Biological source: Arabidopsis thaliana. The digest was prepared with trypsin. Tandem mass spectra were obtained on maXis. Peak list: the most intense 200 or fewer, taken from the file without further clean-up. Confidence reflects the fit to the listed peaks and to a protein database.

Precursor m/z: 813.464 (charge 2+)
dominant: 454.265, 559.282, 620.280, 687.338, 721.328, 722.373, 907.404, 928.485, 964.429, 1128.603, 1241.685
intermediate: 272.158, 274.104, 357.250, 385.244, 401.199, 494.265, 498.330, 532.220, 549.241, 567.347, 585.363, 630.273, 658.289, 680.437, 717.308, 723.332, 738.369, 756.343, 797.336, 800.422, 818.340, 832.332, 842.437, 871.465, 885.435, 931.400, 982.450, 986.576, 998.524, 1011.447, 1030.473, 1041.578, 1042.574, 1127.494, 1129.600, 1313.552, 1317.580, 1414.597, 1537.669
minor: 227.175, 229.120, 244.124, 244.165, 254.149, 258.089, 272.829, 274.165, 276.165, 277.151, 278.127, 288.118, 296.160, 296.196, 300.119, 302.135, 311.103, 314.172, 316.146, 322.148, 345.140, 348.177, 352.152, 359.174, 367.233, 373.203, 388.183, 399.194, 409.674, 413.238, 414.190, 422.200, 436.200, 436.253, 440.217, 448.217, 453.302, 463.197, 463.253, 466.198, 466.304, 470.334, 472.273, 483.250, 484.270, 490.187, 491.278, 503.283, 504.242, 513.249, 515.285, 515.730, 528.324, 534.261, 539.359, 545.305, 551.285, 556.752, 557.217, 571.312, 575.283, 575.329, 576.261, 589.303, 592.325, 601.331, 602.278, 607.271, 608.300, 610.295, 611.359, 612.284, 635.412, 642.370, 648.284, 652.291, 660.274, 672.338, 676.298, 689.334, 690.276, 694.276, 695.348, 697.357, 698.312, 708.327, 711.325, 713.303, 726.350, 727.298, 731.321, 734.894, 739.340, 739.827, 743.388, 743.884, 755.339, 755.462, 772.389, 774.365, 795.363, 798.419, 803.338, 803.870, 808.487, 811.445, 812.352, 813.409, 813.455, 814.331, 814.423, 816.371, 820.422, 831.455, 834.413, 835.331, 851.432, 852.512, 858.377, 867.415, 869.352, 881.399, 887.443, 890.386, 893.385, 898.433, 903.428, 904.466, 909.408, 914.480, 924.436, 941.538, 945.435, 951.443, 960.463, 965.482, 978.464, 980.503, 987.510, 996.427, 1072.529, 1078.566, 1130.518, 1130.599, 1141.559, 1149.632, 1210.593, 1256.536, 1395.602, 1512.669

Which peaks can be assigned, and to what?
276.165 → y2 +TR
559.282 → y5 +PGE
687.338 → y6 +Q
800.422 → y7 +L
871.465 → y8 +A
928.485 → y9 +G
1041.578 → y10 +L
1128.603 → y11 +S
1241.685 → y12 +L
272.158 → b3 +LTG
385.244 → b4 +I
498.330 → b5 +L
585.363 → b6 +S
755.462 → b8 +LG
388.183 → y3-NH3
254.149 → b3-H2O
367.233 → b4-H2O
567.347 → b6-H2O
680.437 → b7-H2O
808.487 → b9-H2O
244.165 → a3
357.250 → a4
470.334 → a5
288.118 → internal GET
1042.574 → y10 iso1
1129.600 → y11 iso1
1130.599 → y11 iso2

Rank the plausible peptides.
LTGILSLGALQPGETR
Reliability: secure